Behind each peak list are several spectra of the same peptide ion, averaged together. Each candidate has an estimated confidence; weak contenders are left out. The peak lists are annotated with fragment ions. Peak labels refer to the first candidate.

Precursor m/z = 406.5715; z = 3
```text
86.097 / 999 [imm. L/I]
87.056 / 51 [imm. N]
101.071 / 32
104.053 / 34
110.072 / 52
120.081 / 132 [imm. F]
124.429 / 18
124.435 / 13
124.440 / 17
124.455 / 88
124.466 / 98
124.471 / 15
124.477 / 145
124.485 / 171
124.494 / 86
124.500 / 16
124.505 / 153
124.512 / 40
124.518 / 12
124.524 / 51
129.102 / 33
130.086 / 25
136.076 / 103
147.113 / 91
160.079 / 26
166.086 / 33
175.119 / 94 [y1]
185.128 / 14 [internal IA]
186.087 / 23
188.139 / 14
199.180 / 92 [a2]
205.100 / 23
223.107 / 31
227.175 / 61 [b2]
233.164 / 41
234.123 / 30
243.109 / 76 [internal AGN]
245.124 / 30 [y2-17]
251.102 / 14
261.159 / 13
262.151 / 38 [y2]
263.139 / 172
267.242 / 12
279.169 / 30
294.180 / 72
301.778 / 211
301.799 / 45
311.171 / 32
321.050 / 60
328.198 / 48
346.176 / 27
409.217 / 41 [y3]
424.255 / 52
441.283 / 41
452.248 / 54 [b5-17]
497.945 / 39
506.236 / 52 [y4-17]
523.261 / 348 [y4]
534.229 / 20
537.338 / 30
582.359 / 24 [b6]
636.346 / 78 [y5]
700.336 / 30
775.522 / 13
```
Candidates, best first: {"IIAGNIINFSR": "very strong"}
Mods: none
Elemental formula: C55H92N16O15
Matched intensity: 47%
Bonds covered: 6 of 10
Protein: Small-conductance mechanosensitive channel (mscS, P0C0S1)
Location: 170-180
Species: Escherichia coli
Residues whose order the peaks leave open: A3-I6

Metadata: The material is from Escherichia coli. Fragmentation type: HCD.